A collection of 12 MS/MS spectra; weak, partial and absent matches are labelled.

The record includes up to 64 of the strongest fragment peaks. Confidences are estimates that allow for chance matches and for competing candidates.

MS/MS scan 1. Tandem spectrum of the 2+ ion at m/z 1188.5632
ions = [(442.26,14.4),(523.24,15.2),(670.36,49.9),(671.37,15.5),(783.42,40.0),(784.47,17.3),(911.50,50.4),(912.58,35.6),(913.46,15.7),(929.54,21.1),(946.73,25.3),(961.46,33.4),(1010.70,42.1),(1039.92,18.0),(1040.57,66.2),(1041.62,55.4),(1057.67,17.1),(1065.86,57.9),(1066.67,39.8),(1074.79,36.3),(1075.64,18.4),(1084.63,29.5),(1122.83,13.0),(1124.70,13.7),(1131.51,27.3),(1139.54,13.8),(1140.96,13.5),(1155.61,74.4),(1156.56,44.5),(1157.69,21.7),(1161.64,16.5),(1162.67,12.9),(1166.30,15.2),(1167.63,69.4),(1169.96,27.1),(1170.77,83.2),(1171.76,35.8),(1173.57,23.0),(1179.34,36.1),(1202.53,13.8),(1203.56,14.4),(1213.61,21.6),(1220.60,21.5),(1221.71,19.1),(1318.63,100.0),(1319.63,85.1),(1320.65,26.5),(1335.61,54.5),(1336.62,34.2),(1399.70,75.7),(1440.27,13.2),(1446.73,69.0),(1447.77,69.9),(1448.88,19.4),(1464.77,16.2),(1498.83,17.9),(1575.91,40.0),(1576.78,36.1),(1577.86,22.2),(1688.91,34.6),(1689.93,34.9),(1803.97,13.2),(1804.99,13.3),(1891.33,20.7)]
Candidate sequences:
- NIQESDLEKYDEQIFNYAR selected as M+1, 85%
- NIQESDLEKYDEQ(deam)IFNYAR, 5%
- NIQESDLEKYDEQIFN(deam)YAR, 5%
Interpreted peaks under the best match:
523.24 y4
670.36 y5
783.42 y6
911.50 y7
1040.57 y8
1155.61 y9
1318.63 y10
1446.73 y11
1575.91 y12
1688.91 y13
1803.97 y14
1010.70 y16^2
1074.79 y17^2
929.54 b8
1057.67 b9
1220.60 b10
1335.61 b11
1464.77 b12
1202.53 b10-H2O
1203.56 b10-NH3
1179.34 precursor-H2O^2
671.37 y5+i
784.47 y6+i
912.58 y7+i
1041.62 y8+i
1156.56 y9+i
1221.71 b10+i
1319.63 y10+i
1336.62 b11+i
1576.78 y12+i
1689.93 y13+i
1804.99 y14+i

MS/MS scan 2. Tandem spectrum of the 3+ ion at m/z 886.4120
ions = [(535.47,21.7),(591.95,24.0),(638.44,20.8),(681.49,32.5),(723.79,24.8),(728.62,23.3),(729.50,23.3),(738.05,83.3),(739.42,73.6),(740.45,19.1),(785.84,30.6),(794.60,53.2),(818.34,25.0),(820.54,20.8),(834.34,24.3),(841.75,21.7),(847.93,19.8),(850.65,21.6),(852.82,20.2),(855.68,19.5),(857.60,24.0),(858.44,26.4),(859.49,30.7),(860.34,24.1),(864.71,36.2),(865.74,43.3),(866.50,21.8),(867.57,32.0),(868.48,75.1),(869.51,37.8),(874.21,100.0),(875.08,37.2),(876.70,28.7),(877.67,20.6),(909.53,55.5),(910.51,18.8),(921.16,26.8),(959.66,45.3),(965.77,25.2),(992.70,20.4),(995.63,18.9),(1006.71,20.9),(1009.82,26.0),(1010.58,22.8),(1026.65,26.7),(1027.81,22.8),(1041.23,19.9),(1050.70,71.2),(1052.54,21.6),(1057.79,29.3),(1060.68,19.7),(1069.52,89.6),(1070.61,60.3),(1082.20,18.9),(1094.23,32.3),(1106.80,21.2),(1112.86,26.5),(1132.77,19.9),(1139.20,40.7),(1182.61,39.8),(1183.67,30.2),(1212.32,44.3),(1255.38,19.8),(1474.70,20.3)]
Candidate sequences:
- ADQ(deam)EIGMYSHDNIIC(cam)GITSVAFSK, 50%
- ADQEIGMYSHDNIIC(cam)GITSVAFSK selected as M+1, 30%
- ADQEIGMYSHDN(deam)IIC(cam)GITSVAFSK, 5%
Interpreted peaks under the best match:
638.44 y6
739.42 y7
909.53 y9
1069.52 y10
535.47 y10^2
1182.61 y11
591.95 y11^2
1050.70 y19^2
1139.20 b21^2
1212.32 b22^2
1052.54 y10-NH3
729.50 b13-H2O^2
785.84 b14-H2O^2
740.45 y7+i
910.51 y9+i
1070.61 y10+i
1183.67 y11+i

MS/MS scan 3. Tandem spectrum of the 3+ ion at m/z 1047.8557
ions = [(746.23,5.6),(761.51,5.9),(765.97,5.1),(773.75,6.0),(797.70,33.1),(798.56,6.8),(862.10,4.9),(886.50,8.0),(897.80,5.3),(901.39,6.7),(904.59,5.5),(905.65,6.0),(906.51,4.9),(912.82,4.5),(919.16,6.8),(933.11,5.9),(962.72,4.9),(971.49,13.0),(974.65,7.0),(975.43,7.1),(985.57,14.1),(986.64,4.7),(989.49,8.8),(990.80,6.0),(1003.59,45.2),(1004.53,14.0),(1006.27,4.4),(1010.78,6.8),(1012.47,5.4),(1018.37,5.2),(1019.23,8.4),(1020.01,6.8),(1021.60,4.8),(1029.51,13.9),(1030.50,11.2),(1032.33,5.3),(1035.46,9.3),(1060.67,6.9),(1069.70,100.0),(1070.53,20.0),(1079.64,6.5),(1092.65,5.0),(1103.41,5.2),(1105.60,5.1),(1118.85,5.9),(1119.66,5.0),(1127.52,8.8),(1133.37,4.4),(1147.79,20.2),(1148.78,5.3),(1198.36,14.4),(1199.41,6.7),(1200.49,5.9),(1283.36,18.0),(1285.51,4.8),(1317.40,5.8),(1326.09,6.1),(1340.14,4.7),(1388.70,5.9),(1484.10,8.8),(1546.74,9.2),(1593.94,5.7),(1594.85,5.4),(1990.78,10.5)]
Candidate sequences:
- AVYELGLTGVPVFNVNNNC(cam)SSGSSALMLAR selected as M+1, 80%
Interpreted peaks:
761.51 y7
905.65 y9
1079.64 y11
971.49 y18^2
1069.70 y20^2
1147.79 y22^2
1198.36 y23^2
1283.36 y25^2
904.59 b9
1003.59 b10
1484.10 b29^2
886.50 b9-H2O
985.57 b10-H2O
986.64 b10-H2O+i
1004.53 b10+i

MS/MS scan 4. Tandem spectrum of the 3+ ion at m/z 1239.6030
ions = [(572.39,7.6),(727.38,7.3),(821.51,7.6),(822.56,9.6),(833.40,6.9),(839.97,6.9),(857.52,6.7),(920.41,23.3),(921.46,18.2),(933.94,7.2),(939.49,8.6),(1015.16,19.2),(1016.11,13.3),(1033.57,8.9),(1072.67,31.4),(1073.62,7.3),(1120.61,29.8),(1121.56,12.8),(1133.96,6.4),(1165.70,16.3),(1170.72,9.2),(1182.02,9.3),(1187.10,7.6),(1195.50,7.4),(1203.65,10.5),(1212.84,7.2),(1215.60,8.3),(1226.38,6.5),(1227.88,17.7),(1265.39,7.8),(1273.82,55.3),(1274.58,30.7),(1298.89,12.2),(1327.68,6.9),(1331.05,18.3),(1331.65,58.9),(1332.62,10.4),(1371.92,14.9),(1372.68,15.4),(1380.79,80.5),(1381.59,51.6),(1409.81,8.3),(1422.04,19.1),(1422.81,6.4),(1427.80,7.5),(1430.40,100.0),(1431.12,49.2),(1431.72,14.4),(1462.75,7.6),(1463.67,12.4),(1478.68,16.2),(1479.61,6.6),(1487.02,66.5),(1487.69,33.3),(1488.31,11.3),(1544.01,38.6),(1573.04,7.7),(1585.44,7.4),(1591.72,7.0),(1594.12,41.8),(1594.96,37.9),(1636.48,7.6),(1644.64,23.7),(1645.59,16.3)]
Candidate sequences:
- AGGNETTLLVVDSEADDYFKKNDISISSSSPNVSR selected as M+1, 50%
- AGGNETTLLVVDSEADDYFKKN(deam)DISISSSSPNVSR, 30%
Interpreted peaks under the best match:
572.39 y5
833.40 y8
920.41 y9
1033.57 y10
1120.61 y11
1462.75 y14
933.94 y17^2
1015.16 y18^2
1072.67 y19^2
1165.70 y21^2
1273.82 y23^2
1331.05 y24^2
1380.79 y25^2
1430.40 y26^2
1487.02 y27^2
1594.12 y29^2
1644.64 y30^2
857.52 b9
1170.72 b12
1298.89 b24^2
727.38 b8-NH3
939.49 b10-NH3
1215.60 y12-H2O or y34^3
1121.56 y11+i

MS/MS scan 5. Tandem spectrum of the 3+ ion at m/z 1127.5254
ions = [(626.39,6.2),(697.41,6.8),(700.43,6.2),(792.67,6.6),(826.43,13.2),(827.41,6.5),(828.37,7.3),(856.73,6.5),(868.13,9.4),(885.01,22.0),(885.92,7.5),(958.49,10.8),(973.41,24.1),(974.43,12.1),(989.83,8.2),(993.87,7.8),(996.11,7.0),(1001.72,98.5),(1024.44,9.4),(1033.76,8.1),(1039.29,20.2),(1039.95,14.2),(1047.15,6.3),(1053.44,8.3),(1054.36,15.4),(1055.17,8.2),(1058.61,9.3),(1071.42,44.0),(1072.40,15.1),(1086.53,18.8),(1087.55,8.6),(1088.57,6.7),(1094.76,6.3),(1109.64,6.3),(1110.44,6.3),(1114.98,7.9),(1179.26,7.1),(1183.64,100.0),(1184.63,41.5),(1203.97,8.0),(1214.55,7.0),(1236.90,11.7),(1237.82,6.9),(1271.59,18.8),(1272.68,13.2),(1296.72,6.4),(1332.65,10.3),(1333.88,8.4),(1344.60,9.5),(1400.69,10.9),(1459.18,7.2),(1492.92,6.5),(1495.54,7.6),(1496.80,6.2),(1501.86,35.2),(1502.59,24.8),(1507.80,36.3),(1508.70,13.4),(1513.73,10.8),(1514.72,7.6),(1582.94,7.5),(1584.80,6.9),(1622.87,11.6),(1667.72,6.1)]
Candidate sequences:
- YENKPNIC(cam)VTLYGDGAANQGQLFEAYNMAK selected as M+1, 80%
Interpreted peaks:
626.39 y5
697.41 y6
826.43 y7
973.41 y8
1086.53 y9
1214.55 y10
1271.59 y11
700.43 y12^2
1513.73 y13
1584.80 y14
828.37 y15^2
1024.44 y19^2
1332.65 b11
1667.72 b14
1203.97 b22^2
1459.18 b26^2
827.41 y7+i
974.43 y8+i
1087.55 y9+i
1272.68 y11+i
1514.72 y13+i

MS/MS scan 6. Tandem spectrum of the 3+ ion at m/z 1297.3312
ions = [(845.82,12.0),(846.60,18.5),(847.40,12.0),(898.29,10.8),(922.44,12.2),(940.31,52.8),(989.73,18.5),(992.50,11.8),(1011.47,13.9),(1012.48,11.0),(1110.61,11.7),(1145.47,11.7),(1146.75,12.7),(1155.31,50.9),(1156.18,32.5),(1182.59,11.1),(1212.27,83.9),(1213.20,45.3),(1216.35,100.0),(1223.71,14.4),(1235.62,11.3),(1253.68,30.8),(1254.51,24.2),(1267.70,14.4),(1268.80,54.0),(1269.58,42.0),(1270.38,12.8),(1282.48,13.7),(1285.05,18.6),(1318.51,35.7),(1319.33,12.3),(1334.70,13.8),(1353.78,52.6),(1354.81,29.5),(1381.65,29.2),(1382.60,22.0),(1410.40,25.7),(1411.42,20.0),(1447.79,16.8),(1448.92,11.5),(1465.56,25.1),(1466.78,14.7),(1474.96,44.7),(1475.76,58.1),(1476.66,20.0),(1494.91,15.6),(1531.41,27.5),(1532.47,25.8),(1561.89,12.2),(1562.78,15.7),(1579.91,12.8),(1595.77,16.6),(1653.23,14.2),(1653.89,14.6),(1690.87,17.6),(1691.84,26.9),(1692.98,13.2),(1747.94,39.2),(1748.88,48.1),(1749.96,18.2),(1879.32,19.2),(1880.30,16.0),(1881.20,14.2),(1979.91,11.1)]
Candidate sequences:
- ELPDEDKIELAVINPAYVMGPVINGSMSTSSEVVKR selected as M+2, 95%
Interpreted peaks:
992.50 y9
1267.70 y12
1381.65 y13
1690.87 y16
940.31 y18^2
989.73 y19^2
1155.31 y22^2
1212.27 y23^2
1268.80 y24^2
1318.51 y25^2
1353.78 y26^2
1410.40 y27^2
1474.96 y28^2
1531.41 y29^2
1595.77 y30^2
1653.23 y31^2
1145.47 y32^3
1216.35 y34^3
1182.59 b10
1579.91 b14
922.44 b8-H2O
1235.62 b11-H2O
1334.70 b12-H2O
1447.79 b13-H2O
1561.89 b14-H2O
1562.78 b14-NH3
1253.68 b11 or y35^3
1747.94 y17 or b16
1382.60 y13+i

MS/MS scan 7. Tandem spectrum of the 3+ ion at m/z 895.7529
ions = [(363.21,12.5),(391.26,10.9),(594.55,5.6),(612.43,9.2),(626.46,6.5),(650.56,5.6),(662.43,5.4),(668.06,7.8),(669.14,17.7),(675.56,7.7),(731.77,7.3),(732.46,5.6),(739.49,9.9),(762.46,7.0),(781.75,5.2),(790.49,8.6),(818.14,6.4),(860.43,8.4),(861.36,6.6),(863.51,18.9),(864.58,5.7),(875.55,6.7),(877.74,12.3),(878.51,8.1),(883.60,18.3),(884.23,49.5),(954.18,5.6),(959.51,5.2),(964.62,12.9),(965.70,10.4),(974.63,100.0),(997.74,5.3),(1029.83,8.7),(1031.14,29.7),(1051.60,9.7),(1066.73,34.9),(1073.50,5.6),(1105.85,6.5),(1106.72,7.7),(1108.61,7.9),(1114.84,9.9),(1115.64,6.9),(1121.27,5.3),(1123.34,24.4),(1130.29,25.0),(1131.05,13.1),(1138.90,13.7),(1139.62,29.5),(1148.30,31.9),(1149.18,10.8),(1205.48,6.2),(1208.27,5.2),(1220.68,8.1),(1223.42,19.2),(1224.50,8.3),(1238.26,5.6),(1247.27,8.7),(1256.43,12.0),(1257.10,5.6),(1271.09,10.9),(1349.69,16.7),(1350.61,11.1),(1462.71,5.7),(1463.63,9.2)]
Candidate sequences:
- YAGVPVDFEELEIN(deam)GSTTDEETLR, 40%
Interpreted peaks:
762.46 y6
863.51 y7
964.62 y8
1051.60 y9
1108.61 y10
612.43 y11^2
669.14 y12^2
1148.30 y20^2
391.26 b4
1220.68 b11
1349.69 b12
675.56 b12^2
1462.71 b13
818.14 b15^2
1256.43 b23^2
1247.27 b23-H2O^2
864.58 y7+i
1350.61 b12+i

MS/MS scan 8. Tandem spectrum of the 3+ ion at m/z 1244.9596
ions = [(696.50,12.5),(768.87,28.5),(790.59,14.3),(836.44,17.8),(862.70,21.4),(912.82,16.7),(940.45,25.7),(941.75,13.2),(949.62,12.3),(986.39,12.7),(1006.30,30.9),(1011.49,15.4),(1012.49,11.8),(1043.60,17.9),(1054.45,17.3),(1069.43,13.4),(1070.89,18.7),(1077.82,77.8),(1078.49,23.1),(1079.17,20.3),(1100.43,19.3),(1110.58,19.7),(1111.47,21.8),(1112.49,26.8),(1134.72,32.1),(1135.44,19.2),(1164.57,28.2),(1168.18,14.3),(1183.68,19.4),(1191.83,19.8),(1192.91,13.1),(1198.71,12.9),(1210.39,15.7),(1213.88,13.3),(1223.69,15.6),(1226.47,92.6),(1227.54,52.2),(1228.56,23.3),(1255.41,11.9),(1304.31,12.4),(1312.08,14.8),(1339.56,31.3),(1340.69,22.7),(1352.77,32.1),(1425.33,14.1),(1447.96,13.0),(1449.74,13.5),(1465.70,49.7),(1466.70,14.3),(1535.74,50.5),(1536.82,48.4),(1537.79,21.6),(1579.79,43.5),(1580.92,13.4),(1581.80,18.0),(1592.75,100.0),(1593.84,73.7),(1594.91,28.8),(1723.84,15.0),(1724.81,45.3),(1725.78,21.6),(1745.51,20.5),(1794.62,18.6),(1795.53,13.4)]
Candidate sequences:
- ELPDEDKIELAVINPAYVMGPVIN(deam)GSMSTSSEVVK, 85%
Interpreted peaks:
836.44 y8
1054.45 y10
1111.47 y11
1226.47 y12
1339.56 y13
1535.74 y15
1592.75 y16
1723.84 y17
862.70 y17^2
1077.82 y21^2
1134.72 y22^2
940.45 b8
1069.43 b9
1352.77 b12
1465.70 b13
1579.79 b14
790.59 b14^2
1070.89 b19^2
1164.57 b10-H2O or y33^3
1227.54 y12+i
1340.69 y13+i
1466.70 b13+i
1536.82 y15+i
1580.92 b14+i
1593.84 y16+i

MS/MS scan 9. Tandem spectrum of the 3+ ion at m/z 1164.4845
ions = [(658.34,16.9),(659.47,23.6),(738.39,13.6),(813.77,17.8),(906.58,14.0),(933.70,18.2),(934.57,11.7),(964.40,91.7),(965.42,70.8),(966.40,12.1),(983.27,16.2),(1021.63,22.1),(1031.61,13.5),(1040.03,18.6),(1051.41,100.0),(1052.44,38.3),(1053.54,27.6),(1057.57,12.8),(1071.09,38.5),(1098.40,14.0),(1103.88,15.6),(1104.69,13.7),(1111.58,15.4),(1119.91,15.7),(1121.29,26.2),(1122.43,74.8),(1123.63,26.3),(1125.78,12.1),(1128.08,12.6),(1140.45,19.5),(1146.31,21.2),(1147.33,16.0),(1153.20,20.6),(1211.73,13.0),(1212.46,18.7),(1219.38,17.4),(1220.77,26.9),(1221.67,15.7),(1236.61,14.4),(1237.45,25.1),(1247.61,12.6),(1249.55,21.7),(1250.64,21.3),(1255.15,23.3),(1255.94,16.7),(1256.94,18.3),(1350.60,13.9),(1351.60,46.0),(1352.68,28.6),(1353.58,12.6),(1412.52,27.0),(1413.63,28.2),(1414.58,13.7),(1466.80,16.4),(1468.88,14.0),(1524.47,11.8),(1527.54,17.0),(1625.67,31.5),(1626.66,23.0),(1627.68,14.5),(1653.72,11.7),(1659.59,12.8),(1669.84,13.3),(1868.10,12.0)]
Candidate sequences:
- SEGDFDHWFGAYNVGEDDVNNASPEEAEAYR selected as M+1, 70%
- SEGDFDHWFGAYNVGEDDVNN(deam)ASPEEAEAYR, 5%
Interpreted peaks under the best match:
738.39 y6
964.40 y8
1051.41 y9
1122.43 y10
1236.61 y11
1350.60 y12
933.70 y17^2
1040.03 y19^2
1351.60 y24^2
1249.55 b11
1412.52 b12
1625.67 b14
906.58 b16^2
1021.63 b18^2
1071.09 b19^2
1128.08 b20^2
1220.77 b22^2
1255.15 b23-H2O^2
1121.29 b9 or y20^2
965.42 y8+i
1052.44 y9+i
1250.64 b11+i
1413.63 b12+i
1626.66 b14+i

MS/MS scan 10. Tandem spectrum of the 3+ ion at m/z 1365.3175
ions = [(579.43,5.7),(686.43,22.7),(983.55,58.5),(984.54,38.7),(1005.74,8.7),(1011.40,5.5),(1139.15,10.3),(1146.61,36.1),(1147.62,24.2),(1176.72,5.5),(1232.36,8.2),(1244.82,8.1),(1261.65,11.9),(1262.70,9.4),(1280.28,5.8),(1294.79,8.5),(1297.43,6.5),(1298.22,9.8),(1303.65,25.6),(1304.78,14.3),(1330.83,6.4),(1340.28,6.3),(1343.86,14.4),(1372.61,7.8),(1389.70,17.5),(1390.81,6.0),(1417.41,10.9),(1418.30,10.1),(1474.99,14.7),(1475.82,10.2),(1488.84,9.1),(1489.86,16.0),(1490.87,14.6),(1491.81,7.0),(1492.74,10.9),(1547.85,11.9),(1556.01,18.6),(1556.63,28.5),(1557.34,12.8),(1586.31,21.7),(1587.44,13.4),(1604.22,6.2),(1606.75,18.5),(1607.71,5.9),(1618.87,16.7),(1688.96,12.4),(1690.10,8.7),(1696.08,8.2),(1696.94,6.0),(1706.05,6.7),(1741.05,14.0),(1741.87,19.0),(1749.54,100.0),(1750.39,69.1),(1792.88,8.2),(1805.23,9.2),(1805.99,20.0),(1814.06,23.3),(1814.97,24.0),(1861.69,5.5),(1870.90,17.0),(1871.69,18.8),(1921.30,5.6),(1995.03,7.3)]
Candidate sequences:
- LAGILEPNDGTC(cam)HLN(deam)GEGYYTEAEVQDYPSIGQIIQK, 70%
Interpreted peaks:
686.43 y6
983.55 y9
1146.61 y10
1261.65 y11
1389.70 y12
1488.84 y13
1688.96 y15
1244.82 y22^2
1586.31 y28^2
1749.54 y31^2
1814.06 y32^2
1606.75 b15
1792.88 b17
1139.15 b21^2
1303.65 b24^2
1417.41 b26^2
1474.99 b27^2
1556.63 b28^2
1372.61 y12-NH3
579.43 b6-H2O
1805.23 y32-NH3^2 or y32-H2O^2
984.54 y9+i
1147.62 y10+i
1262.70 y11+i
1390.81 y12+i
1607.71 b15+i
1690.10 y15+i

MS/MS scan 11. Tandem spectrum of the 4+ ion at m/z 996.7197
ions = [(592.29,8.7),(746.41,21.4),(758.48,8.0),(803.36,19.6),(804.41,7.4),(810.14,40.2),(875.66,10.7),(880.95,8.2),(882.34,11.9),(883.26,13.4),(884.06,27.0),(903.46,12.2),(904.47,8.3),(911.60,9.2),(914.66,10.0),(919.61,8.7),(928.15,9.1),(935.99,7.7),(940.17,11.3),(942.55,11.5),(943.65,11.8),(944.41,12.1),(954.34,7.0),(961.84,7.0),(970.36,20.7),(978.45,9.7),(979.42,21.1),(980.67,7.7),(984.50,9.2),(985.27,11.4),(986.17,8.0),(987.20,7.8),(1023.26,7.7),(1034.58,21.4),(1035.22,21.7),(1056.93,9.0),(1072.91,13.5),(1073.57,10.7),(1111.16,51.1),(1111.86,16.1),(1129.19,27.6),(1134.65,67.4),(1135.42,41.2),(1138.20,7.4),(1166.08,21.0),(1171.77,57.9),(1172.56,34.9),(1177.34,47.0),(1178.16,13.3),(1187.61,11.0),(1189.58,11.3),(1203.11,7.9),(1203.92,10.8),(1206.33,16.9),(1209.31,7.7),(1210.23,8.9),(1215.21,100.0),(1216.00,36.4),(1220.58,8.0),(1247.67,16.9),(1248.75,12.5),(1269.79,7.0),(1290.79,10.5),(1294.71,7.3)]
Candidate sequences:
- LGGILQANDGNC(cam)HLDSNGMYTDSSNKDYPSLSQIAVK selected as M+1, 55%
Interpreted peaks:
758.48 y7
942.55 y9
1220.58 y11
1203.11 y22^2
1111.16 y30^3
1134.65 y31^3
1177.34 y32^3
1215.21 y33^3
1290.79 y36^3
882.34 b9
984.50 b19^2

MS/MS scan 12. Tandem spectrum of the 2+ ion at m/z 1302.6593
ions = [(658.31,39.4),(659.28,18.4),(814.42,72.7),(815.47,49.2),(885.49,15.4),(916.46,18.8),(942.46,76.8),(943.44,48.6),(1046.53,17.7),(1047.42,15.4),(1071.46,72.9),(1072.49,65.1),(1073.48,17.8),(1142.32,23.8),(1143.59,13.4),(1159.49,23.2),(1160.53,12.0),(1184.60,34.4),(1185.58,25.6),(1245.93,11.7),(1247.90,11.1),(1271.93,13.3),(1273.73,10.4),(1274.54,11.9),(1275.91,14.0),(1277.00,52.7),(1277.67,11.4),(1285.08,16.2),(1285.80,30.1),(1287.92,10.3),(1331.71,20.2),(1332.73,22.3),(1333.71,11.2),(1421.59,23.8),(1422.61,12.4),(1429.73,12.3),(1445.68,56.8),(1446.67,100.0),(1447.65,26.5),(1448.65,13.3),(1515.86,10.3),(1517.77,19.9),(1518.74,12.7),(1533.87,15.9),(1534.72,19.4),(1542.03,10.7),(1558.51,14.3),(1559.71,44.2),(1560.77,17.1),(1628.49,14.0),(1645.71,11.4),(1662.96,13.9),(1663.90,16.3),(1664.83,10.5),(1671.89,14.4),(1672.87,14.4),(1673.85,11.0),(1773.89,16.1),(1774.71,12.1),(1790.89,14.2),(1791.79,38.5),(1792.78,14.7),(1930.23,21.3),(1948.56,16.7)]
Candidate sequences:
- NGEIN(deam)FQELINFIEGAGVNLQQR, 45%
- N(deam)GEINFQELINFIEGAGVNLQQR, 35%
- NGEINFQ(deam)ELINFIEGAGVNLQQR, 15%
Interpreted peaks under the best match:
658.31 y5
814.42 y7
885.49 y8
942.46 y9
1071.46 y10
1184.60 y11
1331.71 y12
1445.68 y13
1671.89 y15
1046.53 b9
1159.49 b10
1790.89 b16
916.46 b8-NH3
1645.71 b14-NH3
815.47 y7+i
943.44 y9+i
1160.53 b10+i
1185.58 y11+i
1672.87 y15+i

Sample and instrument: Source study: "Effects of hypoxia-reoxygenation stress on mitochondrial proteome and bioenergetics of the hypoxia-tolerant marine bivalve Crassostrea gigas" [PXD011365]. The material is from Magallana gigas. Peptides were generated by digestion with trypsin. MS2 resolution: low (0.5 m/z tolerance).